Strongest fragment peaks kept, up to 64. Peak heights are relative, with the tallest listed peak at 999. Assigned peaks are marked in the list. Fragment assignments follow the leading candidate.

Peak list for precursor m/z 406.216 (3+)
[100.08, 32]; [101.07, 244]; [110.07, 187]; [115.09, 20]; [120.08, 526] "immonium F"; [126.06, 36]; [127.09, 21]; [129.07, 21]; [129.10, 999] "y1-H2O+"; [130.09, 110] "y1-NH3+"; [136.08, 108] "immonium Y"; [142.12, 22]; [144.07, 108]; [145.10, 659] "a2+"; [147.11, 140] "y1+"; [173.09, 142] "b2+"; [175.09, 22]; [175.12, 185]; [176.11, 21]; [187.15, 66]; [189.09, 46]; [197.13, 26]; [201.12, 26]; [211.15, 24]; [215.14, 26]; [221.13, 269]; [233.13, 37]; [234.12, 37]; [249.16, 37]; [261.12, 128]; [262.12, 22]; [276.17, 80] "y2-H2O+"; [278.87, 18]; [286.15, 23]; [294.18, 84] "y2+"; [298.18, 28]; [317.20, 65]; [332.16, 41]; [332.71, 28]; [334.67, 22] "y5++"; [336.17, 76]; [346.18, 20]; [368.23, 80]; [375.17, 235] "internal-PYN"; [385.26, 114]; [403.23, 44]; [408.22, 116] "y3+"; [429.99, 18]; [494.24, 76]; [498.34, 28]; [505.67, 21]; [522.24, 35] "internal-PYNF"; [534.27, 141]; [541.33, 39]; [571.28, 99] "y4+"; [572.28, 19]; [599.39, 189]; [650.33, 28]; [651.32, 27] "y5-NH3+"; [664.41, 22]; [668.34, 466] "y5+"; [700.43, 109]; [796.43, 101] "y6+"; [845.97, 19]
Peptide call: TATFKPYNFK
How sure: near certain
Could also be: none found
Mods: none
Formula: C59H85N13O15
Calculated mass: 1215.6288 Da
Bonds covered: 7 of 9
Taxon: Neurospora crassa
Measured neutral mass: 1215.626 Da

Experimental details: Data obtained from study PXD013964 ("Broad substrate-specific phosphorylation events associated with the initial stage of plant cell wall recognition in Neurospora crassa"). Taxonomy: Neurospora crassa. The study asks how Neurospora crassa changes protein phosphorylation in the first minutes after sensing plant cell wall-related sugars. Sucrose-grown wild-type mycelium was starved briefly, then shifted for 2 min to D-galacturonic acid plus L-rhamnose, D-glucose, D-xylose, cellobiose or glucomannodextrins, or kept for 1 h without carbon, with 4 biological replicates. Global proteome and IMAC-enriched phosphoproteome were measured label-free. The protease used was trypsin. Recorded on Q Exactive.